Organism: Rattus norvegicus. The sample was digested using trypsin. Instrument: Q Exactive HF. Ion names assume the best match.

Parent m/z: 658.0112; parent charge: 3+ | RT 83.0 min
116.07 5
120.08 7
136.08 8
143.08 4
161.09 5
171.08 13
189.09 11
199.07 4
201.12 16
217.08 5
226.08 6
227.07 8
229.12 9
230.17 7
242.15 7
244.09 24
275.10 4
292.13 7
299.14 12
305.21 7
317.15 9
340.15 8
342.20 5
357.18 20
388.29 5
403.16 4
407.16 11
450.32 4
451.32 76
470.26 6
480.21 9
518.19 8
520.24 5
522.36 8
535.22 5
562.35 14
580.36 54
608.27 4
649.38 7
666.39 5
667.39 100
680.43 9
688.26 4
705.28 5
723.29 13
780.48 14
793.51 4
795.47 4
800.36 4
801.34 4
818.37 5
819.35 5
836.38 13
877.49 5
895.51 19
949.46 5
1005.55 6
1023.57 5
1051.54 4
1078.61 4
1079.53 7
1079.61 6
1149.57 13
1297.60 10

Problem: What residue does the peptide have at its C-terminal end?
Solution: It is lysine (K).

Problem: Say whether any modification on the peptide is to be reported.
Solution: Yes, modified as follows: a TMTpro tag on K14.

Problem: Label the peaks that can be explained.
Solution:
y1 +K[TMTpro]: 451.32
y2 +E: 580.36
y3 +S: 667.39
y4 +L: 780.48
y5 +D: 895.51
y6 +Q: 1023.57
b2 +ST: 189.09
b3 +Q: 317.15
b4 +Y: 480.21
b5 +Q: 608.27
b6 +D: 723.29
b7 +L: 836.38
b8 +L: 949.46
y2-H2O: 562.35
y3-H2O: 649.38
y5-H2O: 877.49
y6-H2O: 1005.55
b2-H2O: 171.08
b3-H2O: 299.14
b6-H2O: 705.28
b7-H2O: 818.37
b7-NH3: 819.35
a2: 161.09
internal-SE-H2O: 199.07
internal-LS: 201.12
internal-SE: 217.08
internal-DL: 229.12
internal-LQ: 242.15
internal-QD: 244.09
internal-QY: 292.13
internal-DLL: 342.20
internal-QDL: 357.18
internal-YQD: 407.16
internal-QDLL: 470.26
internal-YQDL: 520.24
internal-QYQD: 535.22
imm Y: 136.08
cleaved tag: 305.21

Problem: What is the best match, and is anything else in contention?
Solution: STQYQDLLQDLSEK[TMTpro]
How sure: 99%

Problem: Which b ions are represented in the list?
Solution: b2, b3, b4, b5, b6, b7 and b8.

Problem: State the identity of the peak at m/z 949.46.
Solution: Peak m/z 949.46 -> b8: the first 8 residues (STQYQDLL), charge 1+.

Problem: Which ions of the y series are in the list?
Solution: y1, y2, y3, y4, y5 and y6.

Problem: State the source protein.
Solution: Microtubule-actin cross-linking factor 1 (Macf1, D3ZHV2), residues 2623 to 2636.